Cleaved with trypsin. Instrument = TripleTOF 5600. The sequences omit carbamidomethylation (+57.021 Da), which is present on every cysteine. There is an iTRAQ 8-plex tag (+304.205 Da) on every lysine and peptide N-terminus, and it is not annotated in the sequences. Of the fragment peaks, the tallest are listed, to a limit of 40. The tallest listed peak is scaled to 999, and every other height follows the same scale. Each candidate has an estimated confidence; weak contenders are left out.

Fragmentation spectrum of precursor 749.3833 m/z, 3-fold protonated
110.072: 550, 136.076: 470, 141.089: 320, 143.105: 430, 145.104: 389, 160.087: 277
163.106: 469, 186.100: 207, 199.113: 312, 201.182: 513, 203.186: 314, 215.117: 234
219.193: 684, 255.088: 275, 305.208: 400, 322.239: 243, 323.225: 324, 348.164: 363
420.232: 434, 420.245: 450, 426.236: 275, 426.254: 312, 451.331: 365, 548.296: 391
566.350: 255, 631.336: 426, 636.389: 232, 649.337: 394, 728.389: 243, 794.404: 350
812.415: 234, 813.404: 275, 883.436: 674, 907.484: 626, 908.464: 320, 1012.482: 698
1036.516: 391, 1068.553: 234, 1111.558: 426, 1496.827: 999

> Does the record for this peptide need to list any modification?
No modification to report.

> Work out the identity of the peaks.
Y immonium 136.076
b1 420.245
b3 548.296
y2 566.350
b4-H2O 631.336
b4 649.337
b5-H2O 794.404
b5 812.415
b6 883.436
y5 907.484
b7 1012.482
y6 1036.516
b8 1111.558

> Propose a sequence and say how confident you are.
DGATYAEVVEPEDDK
ID confidence: 0.99

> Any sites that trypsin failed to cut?
The peptide contains none.

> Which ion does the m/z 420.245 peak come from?
The peak at m/z 420.245 belongs to b1, i.e. the first residue (D), charge 1+.